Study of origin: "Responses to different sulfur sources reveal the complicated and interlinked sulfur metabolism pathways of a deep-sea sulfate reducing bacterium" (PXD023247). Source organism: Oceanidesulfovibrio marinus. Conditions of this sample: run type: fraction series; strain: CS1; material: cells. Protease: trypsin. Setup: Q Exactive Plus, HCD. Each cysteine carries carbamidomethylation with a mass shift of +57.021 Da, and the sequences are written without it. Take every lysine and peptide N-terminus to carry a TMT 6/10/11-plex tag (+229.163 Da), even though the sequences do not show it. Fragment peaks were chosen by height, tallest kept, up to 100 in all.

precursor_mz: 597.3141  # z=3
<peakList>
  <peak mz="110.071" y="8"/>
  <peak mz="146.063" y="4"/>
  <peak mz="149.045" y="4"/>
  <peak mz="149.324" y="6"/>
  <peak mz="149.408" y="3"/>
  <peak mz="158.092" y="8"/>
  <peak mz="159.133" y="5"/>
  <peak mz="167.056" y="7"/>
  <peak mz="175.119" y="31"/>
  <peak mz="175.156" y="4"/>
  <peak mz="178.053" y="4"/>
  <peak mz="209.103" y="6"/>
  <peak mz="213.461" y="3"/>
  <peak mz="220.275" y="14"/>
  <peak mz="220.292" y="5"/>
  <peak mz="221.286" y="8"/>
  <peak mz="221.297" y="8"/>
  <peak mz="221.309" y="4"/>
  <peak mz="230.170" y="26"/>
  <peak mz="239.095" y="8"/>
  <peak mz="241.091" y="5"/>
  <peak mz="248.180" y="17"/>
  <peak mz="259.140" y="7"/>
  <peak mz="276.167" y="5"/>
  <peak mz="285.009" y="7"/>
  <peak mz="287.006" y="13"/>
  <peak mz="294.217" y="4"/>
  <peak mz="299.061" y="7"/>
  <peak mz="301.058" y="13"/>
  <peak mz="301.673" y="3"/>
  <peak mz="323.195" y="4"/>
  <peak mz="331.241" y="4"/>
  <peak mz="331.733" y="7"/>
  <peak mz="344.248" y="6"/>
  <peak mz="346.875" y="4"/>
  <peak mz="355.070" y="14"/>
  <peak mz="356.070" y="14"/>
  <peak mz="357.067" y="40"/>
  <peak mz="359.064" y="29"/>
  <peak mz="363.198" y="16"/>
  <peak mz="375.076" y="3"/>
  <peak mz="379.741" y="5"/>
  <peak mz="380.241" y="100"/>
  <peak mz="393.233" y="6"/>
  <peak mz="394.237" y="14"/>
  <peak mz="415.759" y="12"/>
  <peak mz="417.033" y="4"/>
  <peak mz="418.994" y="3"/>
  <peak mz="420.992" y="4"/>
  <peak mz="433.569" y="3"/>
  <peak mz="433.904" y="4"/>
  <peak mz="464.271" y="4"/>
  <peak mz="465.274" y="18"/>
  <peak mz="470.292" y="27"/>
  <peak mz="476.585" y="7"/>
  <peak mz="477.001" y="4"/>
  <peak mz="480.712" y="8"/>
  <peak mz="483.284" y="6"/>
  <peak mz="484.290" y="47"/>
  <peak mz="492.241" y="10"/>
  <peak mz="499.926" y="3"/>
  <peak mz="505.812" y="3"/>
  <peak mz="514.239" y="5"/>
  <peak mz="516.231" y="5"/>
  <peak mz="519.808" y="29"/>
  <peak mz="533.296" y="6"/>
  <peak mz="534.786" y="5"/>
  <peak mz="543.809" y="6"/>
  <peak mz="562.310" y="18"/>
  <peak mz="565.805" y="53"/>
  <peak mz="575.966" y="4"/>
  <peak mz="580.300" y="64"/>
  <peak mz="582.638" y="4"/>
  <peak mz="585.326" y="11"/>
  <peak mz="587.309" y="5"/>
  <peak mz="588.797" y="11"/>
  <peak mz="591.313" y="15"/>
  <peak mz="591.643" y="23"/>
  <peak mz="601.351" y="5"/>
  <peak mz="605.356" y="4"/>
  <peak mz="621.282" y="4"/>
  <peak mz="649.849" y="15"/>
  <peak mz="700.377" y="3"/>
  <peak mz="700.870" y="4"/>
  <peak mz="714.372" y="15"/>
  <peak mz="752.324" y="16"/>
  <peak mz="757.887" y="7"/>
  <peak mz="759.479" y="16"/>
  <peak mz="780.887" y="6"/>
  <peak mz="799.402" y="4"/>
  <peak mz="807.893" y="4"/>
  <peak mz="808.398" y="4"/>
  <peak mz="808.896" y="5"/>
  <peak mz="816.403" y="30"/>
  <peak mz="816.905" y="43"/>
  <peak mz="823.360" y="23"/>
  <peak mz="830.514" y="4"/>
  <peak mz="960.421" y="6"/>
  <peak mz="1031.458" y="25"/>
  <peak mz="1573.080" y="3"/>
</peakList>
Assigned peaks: 175.12 -> y1, 276.17 -> y2, 363.20 -> y3, 492.24 -> y4, 621.28 -> y5, 752.32 -> y6, 823.36 -> y7, 960.42 -> y8, 480.71 -> y8(2+), 1031.46 -> y9, 516.23 -> y9(2+), 294.22 -> b1(2+), 759.48 -> b3, 380.24 -> b3(2+), 830.51 -> b4, 415.76 -> b4(2+), 484.29 -> b5(2+), 519.81 -> b6(2+), 585.33 -> b7(2+), 649.85 -> b8(2+), 714.37 -> b9(2+), 757.89 -> b10(2+), 158.09 -> y1-NH3, 259.14 -> y2-NH3, 799.40 -> b11-H2O(2+), 591.31 -> precursor-H2O(3+), 591.64 -> precursor-NH3(3+), 209.10 -> internal-AH, 110.07 -> Imm-H, 230.17 -> whole tag
Rank 1: KGDAHAMEESTR
Assignment confidence: very strong, 99%
Elemental formula: C68[13C]8H126N20[15N]2O25S; Monoisotopic mass: 1788.9194 Da; Mass error: +0.6 ppm; Share of listed intensity explained: 42%; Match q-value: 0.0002; Observed mass: 1788.920 Da; Order not fixed by the main ion series: G2-D3